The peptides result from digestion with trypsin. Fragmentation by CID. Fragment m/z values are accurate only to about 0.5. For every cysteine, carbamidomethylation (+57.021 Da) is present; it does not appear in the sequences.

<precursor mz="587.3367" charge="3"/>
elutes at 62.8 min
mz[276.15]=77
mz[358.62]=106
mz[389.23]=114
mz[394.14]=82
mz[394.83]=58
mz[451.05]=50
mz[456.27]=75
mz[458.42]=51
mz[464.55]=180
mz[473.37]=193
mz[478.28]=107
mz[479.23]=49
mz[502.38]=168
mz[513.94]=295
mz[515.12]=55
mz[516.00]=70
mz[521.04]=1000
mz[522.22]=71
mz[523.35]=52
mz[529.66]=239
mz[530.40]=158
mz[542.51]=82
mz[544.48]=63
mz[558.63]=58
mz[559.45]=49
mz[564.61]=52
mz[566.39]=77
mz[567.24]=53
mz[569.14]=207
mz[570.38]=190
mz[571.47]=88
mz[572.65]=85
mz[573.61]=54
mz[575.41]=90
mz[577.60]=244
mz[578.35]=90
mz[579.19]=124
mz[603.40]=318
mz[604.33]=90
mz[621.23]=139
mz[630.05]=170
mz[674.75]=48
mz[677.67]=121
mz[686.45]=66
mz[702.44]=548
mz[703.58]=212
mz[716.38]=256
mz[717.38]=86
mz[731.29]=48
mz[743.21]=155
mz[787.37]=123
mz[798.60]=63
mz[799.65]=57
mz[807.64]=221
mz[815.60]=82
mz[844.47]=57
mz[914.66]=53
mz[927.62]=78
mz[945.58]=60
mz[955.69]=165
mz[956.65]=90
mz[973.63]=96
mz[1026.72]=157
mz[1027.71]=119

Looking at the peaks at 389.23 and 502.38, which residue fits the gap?
Difference 113.15, in line with leucine or isoleucine (L/I) (residue mass 113.08).

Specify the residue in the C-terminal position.
Lysine (K)

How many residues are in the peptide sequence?
16 residues.

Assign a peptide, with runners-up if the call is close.
RSPDFIAGTLLSLLEK [0.99]

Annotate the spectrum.
mz,ion
276.15,y2
358.62,b6(2+)
389.23,y3
394.14,b7(2+)
456.27,b4
473.37,b9(2+)
502.38,y4
513.94,y10-18(2+)
521.04,b10-18(2+)
529.66,b10(2+)
603.40,b5
604.33,b5 isotope
630.05,b12(2+)
686.45,b13(2+)
702.44,y6
703.58,y6 isotope
716.38,b6
717.38,b6 isotope
743.21,b14(2+)
787.37,b7
807.64,b15(2+)
815.60,y7
844.47,b8
945.58,b9
973.63,y9

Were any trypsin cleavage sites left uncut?
The sequence shows 1: after R1.